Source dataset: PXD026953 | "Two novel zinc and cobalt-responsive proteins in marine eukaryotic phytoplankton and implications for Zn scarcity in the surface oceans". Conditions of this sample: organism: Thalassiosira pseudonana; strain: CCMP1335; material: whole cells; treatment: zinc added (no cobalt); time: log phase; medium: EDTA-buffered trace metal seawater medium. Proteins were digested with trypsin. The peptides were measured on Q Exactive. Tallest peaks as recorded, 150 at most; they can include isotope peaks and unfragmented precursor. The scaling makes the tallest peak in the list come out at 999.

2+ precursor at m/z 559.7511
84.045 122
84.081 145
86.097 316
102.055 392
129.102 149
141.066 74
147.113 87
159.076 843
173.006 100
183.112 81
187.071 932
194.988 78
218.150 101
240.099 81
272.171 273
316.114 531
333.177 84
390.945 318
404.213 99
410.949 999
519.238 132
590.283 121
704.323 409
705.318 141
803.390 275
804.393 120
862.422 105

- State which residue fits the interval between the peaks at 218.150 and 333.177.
  Gap: 115.027 | Match: aspartate (D) | Residue mass: 115.027

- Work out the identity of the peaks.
  187.071: b2, 159.076: a2, 316.114: b3, 704.323: y7, 102.055: imm E, 803.390: y8, 129.102: y1-H2O, 84.081: imm K-NH3, 519.238: y5, 84.045: imm E-H2O, 590.283: y6, 804.393: y8 M+1, 218.150: y2, 404.213: y4, 147.113: y1, 333.177: y3

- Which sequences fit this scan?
  - DAEVNADADAK - 0.99

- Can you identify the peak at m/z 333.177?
  m/z 333.177: y3, the last 3 residues (DAK), charge 1+.

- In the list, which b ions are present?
  b2 and b3.

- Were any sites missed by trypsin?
  Missed cleavages: none.

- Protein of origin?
  Chaperone, heat shock protein 70 (dnaK, B5YMV8, Thalassiosira pseudonana), residues 551 to 561.